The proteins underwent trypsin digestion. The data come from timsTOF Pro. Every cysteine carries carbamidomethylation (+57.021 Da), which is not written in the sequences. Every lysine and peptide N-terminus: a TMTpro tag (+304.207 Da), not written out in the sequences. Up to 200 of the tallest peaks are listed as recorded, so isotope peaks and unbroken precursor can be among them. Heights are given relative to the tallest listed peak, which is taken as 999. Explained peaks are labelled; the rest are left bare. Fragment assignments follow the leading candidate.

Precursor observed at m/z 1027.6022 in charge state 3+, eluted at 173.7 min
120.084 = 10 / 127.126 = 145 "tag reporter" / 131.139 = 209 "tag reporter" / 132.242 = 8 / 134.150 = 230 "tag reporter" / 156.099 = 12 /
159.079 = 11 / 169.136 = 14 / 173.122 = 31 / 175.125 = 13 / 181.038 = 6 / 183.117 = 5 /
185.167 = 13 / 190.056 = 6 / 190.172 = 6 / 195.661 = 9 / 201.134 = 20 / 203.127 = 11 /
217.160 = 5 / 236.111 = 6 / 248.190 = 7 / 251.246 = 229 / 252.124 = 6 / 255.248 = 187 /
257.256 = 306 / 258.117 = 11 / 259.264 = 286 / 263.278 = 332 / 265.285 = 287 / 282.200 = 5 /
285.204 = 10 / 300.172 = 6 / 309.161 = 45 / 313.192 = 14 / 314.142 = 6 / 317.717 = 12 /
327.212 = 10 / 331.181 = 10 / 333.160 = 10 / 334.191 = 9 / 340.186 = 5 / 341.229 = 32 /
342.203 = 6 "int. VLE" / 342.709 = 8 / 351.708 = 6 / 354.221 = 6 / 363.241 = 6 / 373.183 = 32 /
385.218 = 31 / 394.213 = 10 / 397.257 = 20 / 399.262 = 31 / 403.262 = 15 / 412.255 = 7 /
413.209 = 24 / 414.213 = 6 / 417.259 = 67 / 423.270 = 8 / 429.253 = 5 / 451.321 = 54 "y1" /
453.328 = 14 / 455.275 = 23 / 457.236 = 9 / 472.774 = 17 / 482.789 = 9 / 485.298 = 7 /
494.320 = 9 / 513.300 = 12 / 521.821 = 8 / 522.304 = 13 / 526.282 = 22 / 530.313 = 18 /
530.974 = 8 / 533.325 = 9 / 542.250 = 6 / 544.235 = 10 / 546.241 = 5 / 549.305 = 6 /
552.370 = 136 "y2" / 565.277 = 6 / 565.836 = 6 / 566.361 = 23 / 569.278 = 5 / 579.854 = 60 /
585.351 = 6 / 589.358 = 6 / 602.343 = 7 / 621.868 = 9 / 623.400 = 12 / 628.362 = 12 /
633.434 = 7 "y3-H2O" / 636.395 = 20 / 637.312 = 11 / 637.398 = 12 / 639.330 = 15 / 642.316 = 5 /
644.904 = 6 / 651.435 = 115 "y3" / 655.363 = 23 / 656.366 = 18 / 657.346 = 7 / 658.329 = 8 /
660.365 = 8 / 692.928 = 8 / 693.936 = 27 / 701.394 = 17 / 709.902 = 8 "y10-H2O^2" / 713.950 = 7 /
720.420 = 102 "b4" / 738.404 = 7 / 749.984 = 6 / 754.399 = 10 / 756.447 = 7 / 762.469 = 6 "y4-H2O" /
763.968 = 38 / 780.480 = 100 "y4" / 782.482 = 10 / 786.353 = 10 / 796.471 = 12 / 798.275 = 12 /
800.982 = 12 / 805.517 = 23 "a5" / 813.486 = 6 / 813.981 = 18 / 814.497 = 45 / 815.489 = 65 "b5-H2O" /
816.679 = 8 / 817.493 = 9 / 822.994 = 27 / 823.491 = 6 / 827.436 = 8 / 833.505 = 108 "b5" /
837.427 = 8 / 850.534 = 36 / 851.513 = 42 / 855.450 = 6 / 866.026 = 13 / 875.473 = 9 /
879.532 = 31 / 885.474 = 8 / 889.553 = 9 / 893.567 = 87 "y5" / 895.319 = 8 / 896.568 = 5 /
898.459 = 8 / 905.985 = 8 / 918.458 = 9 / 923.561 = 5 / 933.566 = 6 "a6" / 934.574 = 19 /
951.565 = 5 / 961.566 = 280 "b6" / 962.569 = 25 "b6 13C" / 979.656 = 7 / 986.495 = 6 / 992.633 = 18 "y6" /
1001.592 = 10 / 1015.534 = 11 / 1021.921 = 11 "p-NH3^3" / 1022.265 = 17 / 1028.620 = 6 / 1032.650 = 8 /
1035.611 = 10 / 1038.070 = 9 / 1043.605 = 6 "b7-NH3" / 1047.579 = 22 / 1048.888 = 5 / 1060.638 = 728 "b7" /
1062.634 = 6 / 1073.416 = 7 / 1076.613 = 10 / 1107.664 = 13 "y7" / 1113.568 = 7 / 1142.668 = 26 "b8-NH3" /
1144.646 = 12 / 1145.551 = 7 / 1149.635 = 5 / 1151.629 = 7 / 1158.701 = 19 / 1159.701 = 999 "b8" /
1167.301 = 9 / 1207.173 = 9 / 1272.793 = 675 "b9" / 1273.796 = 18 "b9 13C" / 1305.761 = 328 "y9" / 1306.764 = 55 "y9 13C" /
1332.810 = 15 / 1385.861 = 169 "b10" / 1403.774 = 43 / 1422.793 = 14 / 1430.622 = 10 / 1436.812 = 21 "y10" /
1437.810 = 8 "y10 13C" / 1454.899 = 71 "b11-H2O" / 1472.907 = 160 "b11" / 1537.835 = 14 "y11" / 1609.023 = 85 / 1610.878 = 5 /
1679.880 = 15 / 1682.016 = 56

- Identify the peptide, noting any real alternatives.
  LNTSIQVVLLSATMPTDVLEVTK (confidence 99%)

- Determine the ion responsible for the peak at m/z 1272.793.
  Assignment for m/z 1272.793: b9, i.e. the first 9 residues (LNTSIQVVL), charge 1+.